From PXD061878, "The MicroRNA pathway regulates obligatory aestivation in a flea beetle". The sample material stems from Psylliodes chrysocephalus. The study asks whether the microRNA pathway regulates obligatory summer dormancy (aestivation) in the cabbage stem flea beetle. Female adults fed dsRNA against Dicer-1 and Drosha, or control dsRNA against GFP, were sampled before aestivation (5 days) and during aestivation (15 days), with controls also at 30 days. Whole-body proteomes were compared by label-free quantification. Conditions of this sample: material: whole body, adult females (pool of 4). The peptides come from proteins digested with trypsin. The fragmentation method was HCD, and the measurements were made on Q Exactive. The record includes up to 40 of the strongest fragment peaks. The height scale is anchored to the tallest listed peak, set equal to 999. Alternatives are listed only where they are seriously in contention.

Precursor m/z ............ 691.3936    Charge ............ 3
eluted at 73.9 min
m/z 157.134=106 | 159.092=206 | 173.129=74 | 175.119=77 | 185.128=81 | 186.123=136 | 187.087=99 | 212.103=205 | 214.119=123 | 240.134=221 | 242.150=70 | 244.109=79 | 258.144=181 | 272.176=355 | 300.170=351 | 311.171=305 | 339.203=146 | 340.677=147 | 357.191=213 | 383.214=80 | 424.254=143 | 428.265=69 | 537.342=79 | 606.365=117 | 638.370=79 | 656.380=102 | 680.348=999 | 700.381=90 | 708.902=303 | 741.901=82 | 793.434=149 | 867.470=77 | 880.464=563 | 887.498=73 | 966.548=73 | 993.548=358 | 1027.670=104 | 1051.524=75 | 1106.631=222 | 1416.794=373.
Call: IWGVTVPNVLLSLPAEHAR
Certainty: 99%
Lower-ranked matches: -
Bonds covered: 11 of 18
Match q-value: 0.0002
Source protein: RAVE complex protein Rav1 C-terminal domain-containing protein (PSYICH_LOCUS7139, A0A9P0CXE4)
Measured neutral mass: 2071.159 Da
Stretches of unproven order: I1-W2, V4-V6, P7-N8, P14-E16, H17-A18
Fragment assignments:
159.092 → imm W
175.119 → y1+
186.123 → internal NV-CO
212.103 → internal PN
214.119 → internal NV
240.134 → internal GVT-H2O
244.109 → internal WG
258.144 → internal GVT
272.176 → a2+
300.170 → b2+
311.171 → internal VPN
340.677 → y6++
357.191 → b3+
383.214 → y3+
424.254 → internal PNVL
537.342 → internal PNVLL
638.370 → b6-H2O+
656.380 → b6+
680.348 → y6+
700.381 → y13-NH3++
708.902 → y13++
793.434 → y7+
867.470 → b8+
880.464 → y8+
966.548 → b9+
993.548 → y9+
1106.631 → y10+
1416.794 → y13+